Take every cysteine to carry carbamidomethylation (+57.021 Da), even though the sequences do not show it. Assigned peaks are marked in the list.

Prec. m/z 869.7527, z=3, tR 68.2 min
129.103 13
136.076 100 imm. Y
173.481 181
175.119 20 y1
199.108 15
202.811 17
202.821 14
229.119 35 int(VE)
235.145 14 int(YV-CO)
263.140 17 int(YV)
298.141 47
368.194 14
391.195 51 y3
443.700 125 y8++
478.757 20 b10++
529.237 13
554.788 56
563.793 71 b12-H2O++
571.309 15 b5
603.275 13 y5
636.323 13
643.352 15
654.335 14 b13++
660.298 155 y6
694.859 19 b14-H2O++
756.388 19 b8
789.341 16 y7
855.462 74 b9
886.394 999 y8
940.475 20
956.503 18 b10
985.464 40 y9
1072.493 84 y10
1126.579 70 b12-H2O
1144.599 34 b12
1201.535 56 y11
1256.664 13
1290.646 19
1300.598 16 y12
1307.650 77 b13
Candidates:
  KALEEAGGVTTSYVESVPEGPDSER (confidence 0.99)
Calculated monoisotopic mass: 2606.2348 Da
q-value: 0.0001
Protein match: Membrane protein, Bmp family (DVU_1067, Q72D62)
Residues the ladder does not order: K1-E5, A6-G8, T11-S12, P21-D22, S23-E24

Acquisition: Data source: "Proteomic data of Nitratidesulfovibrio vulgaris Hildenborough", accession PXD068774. Species of origin: Nitratidesulfovibrio vulgaris str. Hildenborough. The sample: strain: Hildenborough DSM 644; material: whole cell pellet; treatment: no sulfamethoxazole; dose: 0 µM; medium: hydrogen, acetate, sulfate; time: day 31, late stationary phase; extract: tryptic digest of crude extract. Protein digestion was performed with trypsin. Fragment spectra were generated by HCD and measured on Orbitrap Fusion.